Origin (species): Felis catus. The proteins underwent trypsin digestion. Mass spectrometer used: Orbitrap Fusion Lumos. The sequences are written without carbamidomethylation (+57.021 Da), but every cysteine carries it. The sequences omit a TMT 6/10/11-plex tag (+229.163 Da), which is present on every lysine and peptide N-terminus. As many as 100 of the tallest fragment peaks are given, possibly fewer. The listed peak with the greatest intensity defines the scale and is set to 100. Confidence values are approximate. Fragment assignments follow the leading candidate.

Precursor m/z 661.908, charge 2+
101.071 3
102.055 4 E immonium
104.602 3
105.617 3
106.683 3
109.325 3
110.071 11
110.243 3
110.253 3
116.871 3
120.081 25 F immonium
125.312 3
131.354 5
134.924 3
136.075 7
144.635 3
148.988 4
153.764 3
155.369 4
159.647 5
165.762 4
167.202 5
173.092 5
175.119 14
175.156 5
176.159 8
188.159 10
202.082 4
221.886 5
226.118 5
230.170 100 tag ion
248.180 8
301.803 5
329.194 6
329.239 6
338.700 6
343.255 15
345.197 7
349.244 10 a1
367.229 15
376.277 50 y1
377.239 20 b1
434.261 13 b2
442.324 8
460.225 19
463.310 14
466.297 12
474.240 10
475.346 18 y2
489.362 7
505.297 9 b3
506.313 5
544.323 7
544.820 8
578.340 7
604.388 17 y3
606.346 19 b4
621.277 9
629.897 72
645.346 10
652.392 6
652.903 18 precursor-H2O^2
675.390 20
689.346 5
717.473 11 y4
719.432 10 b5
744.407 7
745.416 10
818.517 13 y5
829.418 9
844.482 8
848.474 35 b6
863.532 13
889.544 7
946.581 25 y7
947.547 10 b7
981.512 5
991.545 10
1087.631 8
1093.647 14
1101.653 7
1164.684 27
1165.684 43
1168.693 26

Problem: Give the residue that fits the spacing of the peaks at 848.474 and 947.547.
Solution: Spacing 99.073 -> valine (V), residue mass 99.068.

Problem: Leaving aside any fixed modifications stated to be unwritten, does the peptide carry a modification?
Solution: No, none to report.

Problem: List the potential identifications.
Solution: FGATLEVK
Assignment confidence: very strong

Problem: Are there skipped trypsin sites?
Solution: None present.

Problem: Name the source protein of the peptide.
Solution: Protein transport protein SEC23 (SEC23B, A0ABI7VWI9), residues 404 to 411.